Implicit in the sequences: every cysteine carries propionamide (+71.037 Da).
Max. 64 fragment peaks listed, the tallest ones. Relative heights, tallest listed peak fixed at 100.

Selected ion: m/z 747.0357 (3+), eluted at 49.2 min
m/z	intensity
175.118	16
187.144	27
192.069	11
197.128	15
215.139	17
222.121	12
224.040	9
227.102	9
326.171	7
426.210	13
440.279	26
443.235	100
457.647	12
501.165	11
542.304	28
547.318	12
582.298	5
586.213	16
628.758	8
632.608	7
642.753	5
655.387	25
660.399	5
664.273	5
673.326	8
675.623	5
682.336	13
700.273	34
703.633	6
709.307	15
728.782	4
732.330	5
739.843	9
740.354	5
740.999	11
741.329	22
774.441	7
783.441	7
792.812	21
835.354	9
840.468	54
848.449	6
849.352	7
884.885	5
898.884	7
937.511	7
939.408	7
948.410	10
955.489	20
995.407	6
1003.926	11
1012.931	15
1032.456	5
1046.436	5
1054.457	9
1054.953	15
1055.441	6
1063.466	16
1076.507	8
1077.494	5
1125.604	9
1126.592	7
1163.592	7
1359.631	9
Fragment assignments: 175.118 -> y1 +R, 547.318 -> y5, 660.399 -> y6 +L, 774.441 -> y7 +N, 937.511 -> y8 +Y, 1163.592 -> y10 +PE, 582.298 -> y10^2, 1076.507 -> b10
Interpretation: TSAALDRETMPEYNLSITAR - 90%
Calculated monoisotopic mass: 2238.0950 Da | Precursor mass error: -4.4 ppm | Intensity explained: 8% | Backbone bonds with an ion: 6 of 19 | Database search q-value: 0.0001 | Taxon: Mus musculus | Neutral mass: 2238.085 Da

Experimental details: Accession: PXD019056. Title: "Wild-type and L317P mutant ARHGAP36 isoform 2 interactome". Sample from Mus musculus. Protein digestion was performed with trypsin.